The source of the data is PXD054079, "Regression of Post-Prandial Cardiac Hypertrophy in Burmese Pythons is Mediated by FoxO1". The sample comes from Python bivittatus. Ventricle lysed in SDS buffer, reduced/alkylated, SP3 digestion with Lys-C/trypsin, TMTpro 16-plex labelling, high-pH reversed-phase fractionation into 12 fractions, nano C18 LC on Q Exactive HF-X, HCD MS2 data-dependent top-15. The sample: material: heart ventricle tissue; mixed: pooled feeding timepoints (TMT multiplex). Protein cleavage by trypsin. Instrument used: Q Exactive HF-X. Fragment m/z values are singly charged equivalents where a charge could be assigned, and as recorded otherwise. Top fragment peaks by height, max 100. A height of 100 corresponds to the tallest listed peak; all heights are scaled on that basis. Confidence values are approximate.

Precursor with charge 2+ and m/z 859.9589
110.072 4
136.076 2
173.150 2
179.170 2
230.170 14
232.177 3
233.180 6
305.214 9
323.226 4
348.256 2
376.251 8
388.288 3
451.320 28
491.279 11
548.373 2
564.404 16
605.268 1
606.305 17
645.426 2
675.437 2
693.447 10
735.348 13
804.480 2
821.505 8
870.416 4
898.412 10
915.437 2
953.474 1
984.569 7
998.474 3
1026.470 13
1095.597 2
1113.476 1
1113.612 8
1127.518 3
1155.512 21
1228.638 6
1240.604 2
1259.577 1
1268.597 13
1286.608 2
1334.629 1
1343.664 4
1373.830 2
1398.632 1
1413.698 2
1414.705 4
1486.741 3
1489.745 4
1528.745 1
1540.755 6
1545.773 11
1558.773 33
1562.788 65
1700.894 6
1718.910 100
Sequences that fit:
1) (tmtpro)-ADDEYQELK(tmtpro) 99%
Modified residues: a TMTpro tag on the N-terminus and a TMTpro tag on K9; Formula: C63[13C]14H121N13[15N]4O26; Theoretical neutral mass: 1717.9020 Da; Intensity explained: 63%; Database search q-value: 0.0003; Protein: Endothelin-converting enzyme 2 isoform X1 (ECE2, A0A9F2RB22); Residues: 476-484; Neutral mass: 1717.903 Da; Stretches of unproven order: none
Ion assignments:
y1: 451.32
y2: 564.40
y3: 693.45
y4: 821.51
y5: 984.57
y6: 1113.61
y7: 1228.64
y8: 1343.66
b1: 376.25
b2: 491.28
b3: 606.31
b4: 735.35
b5: 898.41
b6: 1026.47
b7: 1155.51
b8: 1268.60
y3-H2O: 675.44
y4-NH3: 804.48
y6-H2O: 1095.60
a1: 348.26
a5: 870.42
a6: 998.47
a7: 1127.52
a8: 1240.60
prec: 1718.91
immonium Y: 136.08
cleaved tag: 305.21